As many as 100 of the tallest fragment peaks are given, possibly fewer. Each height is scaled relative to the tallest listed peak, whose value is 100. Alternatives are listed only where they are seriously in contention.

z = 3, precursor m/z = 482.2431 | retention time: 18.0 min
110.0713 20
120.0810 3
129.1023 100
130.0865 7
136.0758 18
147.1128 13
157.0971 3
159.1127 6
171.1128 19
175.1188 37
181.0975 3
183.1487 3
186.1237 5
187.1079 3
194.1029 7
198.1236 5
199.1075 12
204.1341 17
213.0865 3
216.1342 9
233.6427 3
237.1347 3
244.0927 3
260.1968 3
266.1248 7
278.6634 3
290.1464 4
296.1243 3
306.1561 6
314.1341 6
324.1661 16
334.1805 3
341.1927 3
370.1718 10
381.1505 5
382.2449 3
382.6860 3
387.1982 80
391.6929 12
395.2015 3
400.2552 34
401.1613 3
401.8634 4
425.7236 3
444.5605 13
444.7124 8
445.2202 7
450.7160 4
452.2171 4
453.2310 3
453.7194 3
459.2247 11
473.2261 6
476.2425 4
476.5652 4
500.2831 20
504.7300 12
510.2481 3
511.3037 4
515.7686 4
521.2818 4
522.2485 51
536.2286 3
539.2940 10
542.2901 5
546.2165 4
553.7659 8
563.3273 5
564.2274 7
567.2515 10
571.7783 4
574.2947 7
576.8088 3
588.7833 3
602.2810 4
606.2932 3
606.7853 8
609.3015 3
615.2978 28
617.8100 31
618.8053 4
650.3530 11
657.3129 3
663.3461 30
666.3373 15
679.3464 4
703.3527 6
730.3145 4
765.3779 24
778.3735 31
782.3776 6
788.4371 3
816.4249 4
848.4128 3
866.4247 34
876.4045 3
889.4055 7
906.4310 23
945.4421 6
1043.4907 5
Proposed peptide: SKSVHQDYLPDR
Conf.: 99%
Modifications: none
Calculated mass: 1443.7106 Da
Measured neutral mass: 1443.707 Da
Stretches of unproven order: none
Interpreted peaks: {"y(1)": 175.1188, "y(2)": 290.1464, "y(3)": 387.1982, "y(3)++": 194.1029, "y(4)": 500.2831, "y(5)": 663.3461, "y(6)": 778.3735, "y(7)": 906.4310, "y(7)++": 453.7194, "y(8)": 1043.4907, "y(8)++": 522.2485, "y(9)++": 571.7783, "y(10)++": 615.2978, "y(11)++": 679.3464, "y(11)+++": 453.2310, "b(2)": 216.1342, "b(5)": 539.2940, "b(6)++": 334.1805, "b(7)": 782.3776, "b(7)++": 391.6929, "b(8)": 945.4421, "b(8)++": 473.2261, "y(3)-NH3": 370.1718, "y(7)-NH3": 889.4055, "y(7)-H2O++": 444.7124, "y(10)-H2O++": 606.2932, "y(10)-NH3++": 606.7853, "b(2)-H2O": 198.1236, "b(2)-NH3": 199.1075, "b(5)-H2O": 521.2818, "b(7)-H2O++": 382.6860, "p-H2O+++": 476.2425, "p-NH3+++": 476.5652, "SV-CO internal": 159.1127, "SV internal": 187.1079, "PD internal": 213.0865, "VH internal": 237.1347, "QD internal": 244.0927, "HQ internal": 266.1248, "SVH-H2O internal": 306.1561, "SVH internal": 324.1661, "HQD internal": 381.1505, "imm. H": 110.0713, "imm. Y": 136.0758}

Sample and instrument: Sample conditions: run type: standard. Peptides were fragmented with HCD. Source: synthetic peptides.